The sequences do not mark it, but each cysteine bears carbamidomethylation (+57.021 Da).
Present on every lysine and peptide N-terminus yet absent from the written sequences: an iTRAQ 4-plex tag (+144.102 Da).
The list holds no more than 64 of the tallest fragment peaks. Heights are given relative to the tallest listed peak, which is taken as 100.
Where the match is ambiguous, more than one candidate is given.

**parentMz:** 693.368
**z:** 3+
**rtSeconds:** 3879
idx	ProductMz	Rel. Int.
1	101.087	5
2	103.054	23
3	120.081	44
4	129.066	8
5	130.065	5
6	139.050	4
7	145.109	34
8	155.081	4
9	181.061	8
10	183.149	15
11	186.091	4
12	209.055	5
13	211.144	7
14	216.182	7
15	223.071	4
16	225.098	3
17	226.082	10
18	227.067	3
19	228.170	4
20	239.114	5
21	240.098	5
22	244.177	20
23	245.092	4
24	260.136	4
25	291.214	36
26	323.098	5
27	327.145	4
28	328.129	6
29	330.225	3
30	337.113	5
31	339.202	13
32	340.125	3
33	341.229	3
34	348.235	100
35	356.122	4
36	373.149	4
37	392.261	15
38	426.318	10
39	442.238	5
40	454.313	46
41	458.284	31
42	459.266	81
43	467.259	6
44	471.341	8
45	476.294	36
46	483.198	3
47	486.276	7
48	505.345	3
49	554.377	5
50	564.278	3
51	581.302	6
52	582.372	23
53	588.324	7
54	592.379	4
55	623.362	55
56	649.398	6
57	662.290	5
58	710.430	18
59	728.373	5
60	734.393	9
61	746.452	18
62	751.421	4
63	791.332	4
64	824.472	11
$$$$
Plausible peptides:
1. DICEEQVNSLPGSITK (90%)
Formula: C82[13C]6H148N22[15N]2O31S
Share of listed intensity explained: 15%
Backbone bonds with an ion: 9 of 15
Organism: Homo sapiens
Measured neutral mass: 2077.082 Da
Residues whose order the peaks leave open: I2-E4, Q6-L10
Marked peaks: 291.214 [y1], 145.109 [intact tag], 746.452 [y6], 392.261 [y2], 649.398 [y5], 662.290 [b4], 592.379 [y4], 260.136 [b1], 791.332 [b5], 505.345 [y3]

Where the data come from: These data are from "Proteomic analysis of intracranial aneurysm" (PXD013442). Taxonomy: Homo sapiens. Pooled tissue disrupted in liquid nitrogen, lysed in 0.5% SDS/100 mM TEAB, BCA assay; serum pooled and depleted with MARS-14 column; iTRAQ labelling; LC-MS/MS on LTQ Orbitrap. Experimental condition: material: brain vessel tissue; groups in itraq mix: control and three intracranial aneurysm subgroups (pooled). Proteins were cut into peptides with trypsin. The fragmentation method was HCD, and the measurements were made on LTQ Orbitrap.